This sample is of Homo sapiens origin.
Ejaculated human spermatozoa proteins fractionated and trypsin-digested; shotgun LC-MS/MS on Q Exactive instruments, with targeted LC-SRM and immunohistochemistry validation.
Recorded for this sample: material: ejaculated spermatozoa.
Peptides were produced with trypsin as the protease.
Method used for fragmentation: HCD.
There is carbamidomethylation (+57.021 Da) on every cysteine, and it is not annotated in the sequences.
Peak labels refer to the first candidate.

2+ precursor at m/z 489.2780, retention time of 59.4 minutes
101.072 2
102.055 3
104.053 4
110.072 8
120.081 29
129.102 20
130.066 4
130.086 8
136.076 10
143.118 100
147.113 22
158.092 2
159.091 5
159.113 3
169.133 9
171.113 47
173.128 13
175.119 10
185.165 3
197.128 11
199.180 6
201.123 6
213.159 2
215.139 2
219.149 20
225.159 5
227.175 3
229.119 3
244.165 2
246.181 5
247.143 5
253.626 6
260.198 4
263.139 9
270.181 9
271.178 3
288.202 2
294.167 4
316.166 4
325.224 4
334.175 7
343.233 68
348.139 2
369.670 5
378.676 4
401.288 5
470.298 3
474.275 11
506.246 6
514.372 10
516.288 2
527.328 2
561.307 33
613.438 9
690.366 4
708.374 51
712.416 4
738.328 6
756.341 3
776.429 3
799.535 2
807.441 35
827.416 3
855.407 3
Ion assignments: imm. M 104.05, imm. F 120.08, y1-18 129.10, y1-17 130.09, a2 143.12, y1 147.11, int PV-28 169.13, b2 171.11, int IV-28 185.17, int PV 197.13, int IV 213.16, int VF-28 219.15, y2 246.18, int VF 247.14, b3 270.18, int VFS-18 316.17, y3-18 325.22, int VFS 334.18, y3 343.23, y4 474.28, y5 561.31, y6-18 690.37, y6 708.37, y7 807.44
Ranked matches:
1. GIVFSMPVK (99%)
Modified residues: none; Calculated mass: 976.5416 Da; Share of listed intensity explained: 73%; Protein: Putative malate dehydrogenase 1B (MDH1B, Q5I0G3); Species: Homo sapiens; Stretches of unproven order: G1-I2